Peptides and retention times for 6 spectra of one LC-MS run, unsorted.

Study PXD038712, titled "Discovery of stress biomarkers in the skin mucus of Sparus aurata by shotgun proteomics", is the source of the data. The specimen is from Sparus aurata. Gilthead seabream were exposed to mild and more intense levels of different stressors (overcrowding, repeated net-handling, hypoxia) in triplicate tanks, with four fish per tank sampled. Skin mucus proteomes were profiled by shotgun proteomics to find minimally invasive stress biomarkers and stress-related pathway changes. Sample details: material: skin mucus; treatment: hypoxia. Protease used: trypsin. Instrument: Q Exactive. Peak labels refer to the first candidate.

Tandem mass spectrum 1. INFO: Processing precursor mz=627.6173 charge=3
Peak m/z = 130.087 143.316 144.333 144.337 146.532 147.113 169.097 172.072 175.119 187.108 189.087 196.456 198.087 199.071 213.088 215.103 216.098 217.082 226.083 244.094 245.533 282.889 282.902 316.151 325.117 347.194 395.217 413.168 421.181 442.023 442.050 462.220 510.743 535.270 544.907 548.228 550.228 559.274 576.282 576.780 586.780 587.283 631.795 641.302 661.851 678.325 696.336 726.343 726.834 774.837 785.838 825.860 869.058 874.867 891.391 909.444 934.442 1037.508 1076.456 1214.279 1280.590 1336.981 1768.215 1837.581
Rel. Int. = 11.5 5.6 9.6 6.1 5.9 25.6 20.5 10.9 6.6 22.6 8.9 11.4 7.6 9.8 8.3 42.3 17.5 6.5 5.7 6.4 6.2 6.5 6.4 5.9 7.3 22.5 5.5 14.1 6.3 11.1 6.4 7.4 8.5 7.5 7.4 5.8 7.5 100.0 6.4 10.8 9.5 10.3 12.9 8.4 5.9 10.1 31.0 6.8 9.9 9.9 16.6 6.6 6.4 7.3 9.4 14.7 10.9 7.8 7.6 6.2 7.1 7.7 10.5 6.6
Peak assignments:
m/z 147.113: y_1
m/z 347.194: y_3
m/z 462.220: y_4
m/z 559.274: y_5
m/z 696.336: y_6
m/z 909.444: y_8
m/z 1037.508: y_9
m/z 576.282: y_10^2
m/z 1280.590: y_11
m/z 891.391: y_16^2
m/z 215.103: b_2
m/z 316.151: b_3
m/z 130.087: y_1-17
m/z 678.325: y_6-18
m/z 510.743: y_9-17^2
m/z 631.795: y_11-18^2
m/z 774.837: y_14-17^2
m/z 413.168: b_4-17
m/z 187.108: a_2
m/z 172.072: int NG
m/z 189.087: int DT-28
m/z 198.087: int TN-18
m/z 199.071: int DT-18
m/z 213.088: int PD
m/z 216.098: int TN
m/z 217.082: int DT
m/z 226.083: int NE-18
m/z 244.094: int NE
m/z 421.181: int HPDA
Top hit: VDTNGNENQNVHPDAEK
P(correct): 0.99
tR = 19.4 min

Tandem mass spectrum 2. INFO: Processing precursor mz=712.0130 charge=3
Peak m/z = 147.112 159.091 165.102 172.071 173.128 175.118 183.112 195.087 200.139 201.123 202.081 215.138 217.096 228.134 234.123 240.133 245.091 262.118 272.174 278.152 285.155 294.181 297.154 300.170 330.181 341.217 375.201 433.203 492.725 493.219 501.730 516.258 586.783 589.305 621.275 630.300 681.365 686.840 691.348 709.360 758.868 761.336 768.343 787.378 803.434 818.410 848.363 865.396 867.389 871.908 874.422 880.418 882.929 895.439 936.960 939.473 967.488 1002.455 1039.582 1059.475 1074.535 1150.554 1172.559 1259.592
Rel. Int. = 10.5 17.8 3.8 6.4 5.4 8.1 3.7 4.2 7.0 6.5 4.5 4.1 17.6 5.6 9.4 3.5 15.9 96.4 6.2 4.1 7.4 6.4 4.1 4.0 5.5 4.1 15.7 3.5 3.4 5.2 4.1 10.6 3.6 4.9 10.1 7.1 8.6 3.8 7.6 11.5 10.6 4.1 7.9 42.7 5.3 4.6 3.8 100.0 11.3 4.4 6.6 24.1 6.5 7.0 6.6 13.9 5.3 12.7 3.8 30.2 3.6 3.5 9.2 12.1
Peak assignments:
m/z 175.118: y_1
m/z 493.219: y_4
m/z 621.275: y_6
m/z 768.343: y_7
m/z 865.396: y_8
m/z 433.203: y_8^2
m/z 1002.455: y_9
m/z 501.730: y_9^2
m/z 1059.475: y_10
m/z 1172.559: y_11
m/z 586.783: y_11^2
m/z 1259.592: y_12
m/z 630.300: y_12^2
m/z 686.840: y_13^2
m/z 758.868: y_15^2
m/z 787.378: y_16^2
m/z 880.418: y_17^2
m/z 936.960: y_18^2
m/z 262.118: b_2
m/z 375.201: b_3
m/z 848.363: y_8-17
m/z 492.725: y_9-18^2
m/z 871.908: y_17-17^2
m/z 245.091: b_2-17
m/z 234.123: a_2
m/z 173.128: int SL-28
m/z 183.112: int SL-18
m/z 195.087: int GH
m/z 200.139: int NL-28
m/z 201.123: int SL
m/z 202.081: int GGS
m/z 228.134: int NL
m/z 272.174: int LW-28
m/z 300.170: int LW
m/z 159.091: W immonium
Top hit: FNLWGGSLSLGHPFGATGC[+57.0215]R
P(correct): 0.99
tR = 144.0 min

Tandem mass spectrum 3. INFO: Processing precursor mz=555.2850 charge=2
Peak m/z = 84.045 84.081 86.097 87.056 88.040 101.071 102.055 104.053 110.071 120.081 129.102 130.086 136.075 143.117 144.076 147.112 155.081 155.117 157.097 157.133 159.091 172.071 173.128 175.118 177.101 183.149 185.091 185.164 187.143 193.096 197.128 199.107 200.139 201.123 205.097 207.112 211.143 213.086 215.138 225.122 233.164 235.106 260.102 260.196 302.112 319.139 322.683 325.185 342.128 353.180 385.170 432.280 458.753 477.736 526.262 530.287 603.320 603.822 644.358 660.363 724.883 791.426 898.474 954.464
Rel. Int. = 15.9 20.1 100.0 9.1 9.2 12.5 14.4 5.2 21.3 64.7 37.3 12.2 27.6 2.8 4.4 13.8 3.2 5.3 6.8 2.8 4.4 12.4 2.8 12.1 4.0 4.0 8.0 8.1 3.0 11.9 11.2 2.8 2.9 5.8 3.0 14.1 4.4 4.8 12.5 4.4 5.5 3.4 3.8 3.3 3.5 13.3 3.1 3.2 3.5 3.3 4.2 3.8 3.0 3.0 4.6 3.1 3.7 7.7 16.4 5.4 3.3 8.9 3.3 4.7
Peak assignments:
m/z 147.112: y_1
m/z 260.196: y_2
m/z 432.280: y_4
m/z 644.358: y_6
m/z 322.683: y_6^2
m/z 791.426: y_7
m/z 172.071: b_2
m/z 319.139: b_3
m/z 129.102: y_1-18
m/z 130.086: y_1-17
m/z 302.112: b_3-17
m/z 87.056: a_1
m/z 144.076: a_2
m/z 177.101: int GF-28
m/z 185.091: int PD-28
m/z 205.097: int GF
m/z 213.086: int PD
m/z 385.170: int PDTA
m/z 84.081: K-17 immonium
m/z 86.097: L/I immonium
m/z 88.040: D immonium
m/z 120.081: F immonium
Top hit: NGFFPDTALK
P(correct): 0.99
tR = 91.8 min

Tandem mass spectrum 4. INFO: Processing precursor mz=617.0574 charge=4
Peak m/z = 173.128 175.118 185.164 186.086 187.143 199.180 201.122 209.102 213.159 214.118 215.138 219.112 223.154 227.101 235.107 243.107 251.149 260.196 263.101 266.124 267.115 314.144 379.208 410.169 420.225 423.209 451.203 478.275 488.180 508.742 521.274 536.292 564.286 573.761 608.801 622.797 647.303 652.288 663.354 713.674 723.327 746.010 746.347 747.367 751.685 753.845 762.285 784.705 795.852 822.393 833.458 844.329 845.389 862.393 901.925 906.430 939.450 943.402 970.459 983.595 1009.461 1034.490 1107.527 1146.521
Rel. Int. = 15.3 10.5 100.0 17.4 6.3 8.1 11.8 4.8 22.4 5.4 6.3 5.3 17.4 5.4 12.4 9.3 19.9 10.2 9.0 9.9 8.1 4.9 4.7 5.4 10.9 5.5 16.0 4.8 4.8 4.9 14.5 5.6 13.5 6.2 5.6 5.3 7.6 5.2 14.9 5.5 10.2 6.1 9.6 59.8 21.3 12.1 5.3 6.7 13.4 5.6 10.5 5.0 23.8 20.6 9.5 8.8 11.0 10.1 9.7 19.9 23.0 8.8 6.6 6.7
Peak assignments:
m/z 260.196: y_2
m/z 420.225: y_3
m/z 521.274: y_4
m/z 747.367: y_6
m/z 862.393: y_7
m/z 1009.461: y_8
m/z 1146.521: y_9
m/z 573.761: y_9^2
m/z 795.852: y_13^2
m/z 845.389: y_14^2
m/z 901.925: y_15^2
m/z 970.459: y_16^2
m/z 647.303: y_16^3
m/z 1034.490: y_18^2
m/z 713.674: y_19^3
m/z 751.685: y_20^3
m/z 784.705: y_21^3
m/z 213.159: b_2
m/z 663.354: b_7
m/z 185.164: a_2
m/z 186.086: int NA
m/z 209.102: int AH
m/z 214.118: int VN
m/z 223.154: int HI-28
m/z 227.101: int PE
m/z 235.107: int FD-28
m/z 243.107: int NAG
m/z 251.149: int HI
m/z 263.101: int FD
m/z 266.124: int GAH
m/z 314.144: int NAGA
m/z 379.208: int GAHI
m/z 488.180: int PETC[+57.0215]
Top hit: LVNAGAHIVGINC[+57.0215]HFDPETC[+57.0215]LK
P(correct): 0.99
tR = 106.7 min

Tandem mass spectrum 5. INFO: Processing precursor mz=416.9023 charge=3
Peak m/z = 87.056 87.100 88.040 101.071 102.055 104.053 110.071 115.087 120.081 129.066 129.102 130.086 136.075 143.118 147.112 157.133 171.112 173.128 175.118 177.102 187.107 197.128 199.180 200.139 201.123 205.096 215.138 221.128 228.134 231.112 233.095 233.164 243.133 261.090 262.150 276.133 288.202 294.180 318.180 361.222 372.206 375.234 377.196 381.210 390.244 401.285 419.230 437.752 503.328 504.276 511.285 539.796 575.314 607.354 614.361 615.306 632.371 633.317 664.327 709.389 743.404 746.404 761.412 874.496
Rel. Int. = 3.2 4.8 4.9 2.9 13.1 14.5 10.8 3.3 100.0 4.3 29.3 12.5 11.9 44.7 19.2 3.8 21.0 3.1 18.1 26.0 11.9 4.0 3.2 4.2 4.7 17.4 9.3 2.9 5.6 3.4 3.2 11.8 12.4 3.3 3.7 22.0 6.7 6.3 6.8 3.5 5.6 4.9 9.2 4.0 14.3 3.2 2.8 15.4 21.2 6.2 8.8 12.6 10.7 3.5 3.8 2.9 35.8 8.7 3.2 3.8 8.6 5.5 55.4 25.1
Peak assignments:
m/z 147.112: y_1
m/z 390.244: y_3
m/z 503.328: y_4
m/z 632.371: y_5
m/z 761.412: y_6
m/z 381.210: y_6^2
m/z 874.496: y_7
m/z 437.752: y_7^2
m/z 511.285: y_8^2
m/z 539.796: y_9^2
m/z 575.314: y_10^2
m/z 171.112: b_2
m/z 228.134: b_3
m/z 129.102: y_1-18
m/z 130.086: y_1-17
m/z 614.361: y_5-18
m/z 743.404: y_6-18
m/z 372.206: y_6-18^2
m/z 143.118: a_2
m/z 200.139: a_3
m/z 101.071: int AG-28
m/z 129.066: int AG
m/z 173.128: int LS-28
m/z 177.102: int GF-28
m/z 201.123: int LS
m/z 205.096: int GF
m/z 215.138: int LE-28
m/z 243.133: int LE
m/z 276.133: int AGF
m/z 318.180: int GFL
m/z 102.055: E immonium
m/z 120.081: F immonium
Top hit: VAGFLEELSRK
P(correct): 0.99
tR = 83.4 min

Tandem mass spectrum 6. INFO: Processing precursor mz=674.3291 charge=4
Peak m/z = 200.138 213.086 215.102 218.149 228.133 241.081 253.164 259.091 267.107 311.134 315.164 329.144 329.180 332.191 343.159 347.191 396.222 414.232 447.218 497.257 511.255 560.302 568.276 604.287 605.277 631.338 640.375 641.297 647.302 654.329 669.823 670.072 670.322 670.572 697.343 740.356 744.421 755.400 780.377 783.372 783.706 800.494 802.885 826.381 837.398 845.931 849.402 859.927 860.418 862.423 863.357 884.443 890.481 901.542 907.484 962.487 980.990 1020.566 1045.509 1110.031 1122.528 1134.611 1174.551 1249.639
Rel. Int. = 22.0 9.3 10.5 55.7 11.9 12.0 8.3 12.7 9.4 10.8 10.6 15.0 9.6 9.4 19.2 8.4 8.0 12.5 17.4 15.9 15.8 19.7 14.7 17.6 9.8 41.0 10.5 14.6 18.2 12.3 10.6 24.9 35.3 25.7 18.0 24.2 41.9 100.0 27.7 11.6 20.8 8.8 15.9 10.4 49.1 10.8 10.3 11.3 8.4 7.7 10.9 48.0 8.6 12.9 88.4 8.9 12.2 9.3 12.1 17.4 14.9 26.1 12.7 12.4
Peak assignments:
m/z 218.149: y_2
m/z 347.191: y_3
m/z 605.277: y_5
m/z 863.357: y_7
m/z 780.377: y_13^2
m/z 837.398: y_14^2
m/z 604.287: y_15^3
m/z 647.302: y_16^3
m/z 640.375: b_5
m/z 755.400: b_6
m/z 884.443: b_7
m/z 511.255: b_8^2
m/z 568.276: b_9^2
m/z 859.927: b_14^2
m/z 980.990: b_16^2
m/z 654.329: b_16^3
m/z 1045.509: b_17^2
m/z 697.343: b_17^3
m/z 1110.031: b_18^2
m/z 740.356: b_18^3
m/z 1174.551: b_19^2
m/z 783.372: b_19^3
m/z 826.381: b_20^3
m/z 200.138: y_2-18
m/z 329.180: y_3-18
m/z 253.164: b_2-17
m/z 669.823: prec-18^4
m/z 670.072: prec-17^4
m/z 241.081: int EE-18
m/z 259.091: int EE
m/z 267.107: int EH
m/z 670.322: prec-17^4 iso1
m/z 670.572: prec-17^4 iso2
m/z 783.706: b_19^3 iso1
Top hit: LRQLEDEHNGLREQLEEEEEAK
P(correct): 0.99
tR = 92.0 min